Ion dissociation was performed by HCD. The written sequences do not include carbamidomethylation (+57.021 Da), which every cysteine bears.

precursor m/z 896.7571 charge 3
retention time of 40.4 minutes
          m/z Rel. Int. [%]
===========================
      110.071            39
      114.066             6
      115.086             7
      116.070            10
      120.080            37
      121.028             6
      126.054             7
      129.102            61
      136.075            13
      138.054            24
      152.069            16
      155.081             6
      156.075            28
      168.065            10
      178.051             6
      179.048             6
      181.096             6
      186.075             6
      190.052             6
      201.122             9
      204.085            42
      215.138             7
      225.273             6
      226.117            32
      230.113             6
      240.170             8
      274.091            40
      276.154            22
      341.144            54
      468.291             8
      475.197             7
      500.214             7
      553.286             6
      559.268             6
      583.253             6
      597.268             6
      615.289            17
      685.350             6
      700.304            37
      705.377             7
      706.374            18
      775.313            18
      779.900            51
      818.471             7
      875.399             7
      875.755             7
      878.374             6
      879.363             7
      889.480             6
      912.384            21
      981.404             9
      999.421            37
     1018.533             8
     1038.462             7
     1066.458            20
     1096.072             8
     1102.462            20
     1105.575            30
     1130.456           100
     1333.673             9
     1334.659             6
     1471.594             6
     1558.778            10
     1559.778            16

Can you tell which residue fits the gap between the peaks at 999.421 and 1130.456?
The interval measures 131.035 and matches methionine (M), residue mass 131.040.

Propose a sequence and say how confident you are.
[+42.0106]-M[+15.9949]ERPQPDSMPQDLSEALKEATKE
Chance of being right: 0.99

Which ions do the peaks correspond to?
190.052 [b1], 276.154 [y2], 341.144 [int QPD], 475.197 [b3], 500.214 [b8++], 553.286 [y10++], 559.268 [y5-H2O], 700.304 [b5], 705.377 [y6], 779.900 [y14++], 818.471 [y7], 912.384 [b7], 981.404 [b8-H2O], 999.421 [b8], 1018.533 [y9], 1066.458 [b9-CH4SO], 1102.462 [a9], 1105.575 [y10], 1130.456 [b9], 1333.673 [y12], 1558.778 [y14], 1559.778 [y14 isotope]

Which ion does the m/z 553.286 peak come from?
m/z 553.286 is identified as y10++, representing the last 10 residues (SEALKEATKE), charge 2+.

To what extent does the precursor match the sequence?
By calculation the m/z is 896.7546, which means an error of +2.8 ppm.